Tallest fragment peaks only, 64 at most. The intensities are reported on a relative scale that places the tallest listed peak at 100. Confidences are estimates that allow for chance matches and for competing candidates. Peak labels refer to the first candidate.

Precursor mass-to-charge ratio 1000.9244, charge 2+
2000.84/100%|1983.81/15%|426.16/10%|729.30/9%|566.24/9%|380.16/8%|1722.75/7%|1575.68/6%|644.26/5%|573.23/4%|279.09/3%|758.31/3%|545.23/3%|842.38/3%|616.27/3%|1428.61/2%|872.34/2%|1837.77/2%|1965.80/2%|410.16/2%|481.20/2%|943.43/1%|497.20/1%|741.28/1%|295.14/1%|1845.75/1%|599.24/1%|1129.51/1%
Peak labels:
b_2	279.09
y_3	380.16
internal DFF	410.16
b_3	426.16
internal DFFA	481.20
a_4	545.23
y_4	566.24
b_4	573.23
a_5	616.27
b_5	644.26
y_5	729.30
b_6-NH3	741.28
b_6	758.31
y_6	842.38
b_7	872.34
y_7	943.43
y_12	1428.61
y_13	1575.68
y_14	1722.75
y_15	1837.77
b_15	1845.75
prec	2000.84
Putative IDs:
1) YDFFANNEGTLYWHSH - 99%
Formula: C94H117N23O27
Explained intensity: 89%
Cleavages seen: 13 of 15
Cleavage: one end was not made by the enzyme
Order taken from the database: E8-G9, H14-S15

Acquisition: The sample was prepared from Neocapritermes taracua. Conditions of this sample: material: purified blue laccase BP76 protein; extract: LysC and trypsin digest. The sample was digested using trypsin. The data come from timsTOF SCP.